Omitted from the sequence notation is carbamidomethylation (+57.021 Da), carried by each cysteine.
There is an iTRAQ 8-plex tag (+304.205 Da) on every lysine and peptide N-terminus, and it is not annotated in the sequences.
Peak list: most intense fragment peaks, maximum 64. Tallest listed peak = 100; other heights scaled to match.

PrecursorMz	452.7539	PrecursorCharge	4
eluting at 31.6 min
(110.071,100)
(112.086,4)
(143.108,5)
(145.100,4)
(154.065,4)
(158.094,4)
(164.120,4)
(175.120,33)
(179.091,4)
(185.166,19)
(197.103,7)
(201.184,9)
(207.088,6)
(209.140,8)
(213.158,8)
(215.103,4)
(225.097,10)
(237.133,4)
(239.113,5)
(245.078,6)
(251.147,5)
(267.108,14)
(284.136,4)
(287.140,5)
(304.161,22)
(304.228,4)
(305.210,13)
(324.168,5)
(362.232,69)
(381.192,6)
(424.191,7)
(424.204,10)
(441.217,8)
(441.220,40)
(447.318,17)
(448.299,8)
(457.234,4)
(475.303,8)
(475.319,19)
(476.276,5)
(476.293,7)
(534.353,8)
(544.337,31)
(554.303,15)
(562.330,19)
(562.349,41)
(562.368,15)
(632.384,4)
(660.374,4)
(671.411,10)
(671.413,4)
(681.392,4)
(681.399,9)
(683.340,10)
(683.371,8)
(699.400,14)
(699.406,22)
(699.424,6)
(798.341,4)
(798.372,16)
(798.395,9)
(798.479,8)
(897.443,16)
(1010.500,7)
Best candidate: GISHVIVDEIHER
Match confidence: 0.99
Modifications: only the fixed ones; Formula: C72[13C]7H130N23[15N]O24; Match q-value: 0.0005; Taxon: Felis catus; Precursor neutral mass: 1806.986 Da; Order not shown by the fragments: none
Fragment ions:
mz,ion
175.120,y1
304.161,y2
441.220,y3
554.303,y4
683.340,y5
798.372,y6
897.443,y7
362.232,b1
475.319,b2
562.349,b3
699.406,b4
798.479,b5
158.094,y1-17
424.191,y3-17
544.337,b3-18
681.399,b4-18
447.318,a2
534.353,a3
671.413,a4
185.166,internal VI-28
197.103,internal SH-28
207.088,internal SH-18
209.140,internal HV-28
213.158,internal VI
215.103,internal VD
225.097,internal SH
237.133,internal HV
239.113,internal HE-28
245.078,internal DE
267.108,internal HE
324.168,internal SHV
110.071,H immonium
112.086,R-17 immonium
305.210,intact tag

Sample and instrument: Species of origin: Felis catus. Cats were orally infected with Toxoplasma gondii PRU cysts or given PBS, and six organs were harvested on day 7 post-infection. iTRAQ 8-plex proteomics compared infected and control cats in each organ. Experimental condition: time: 7 days post-infection. The proteins underwent trypsin digestion. Spectrometer: TripleTOF 5600.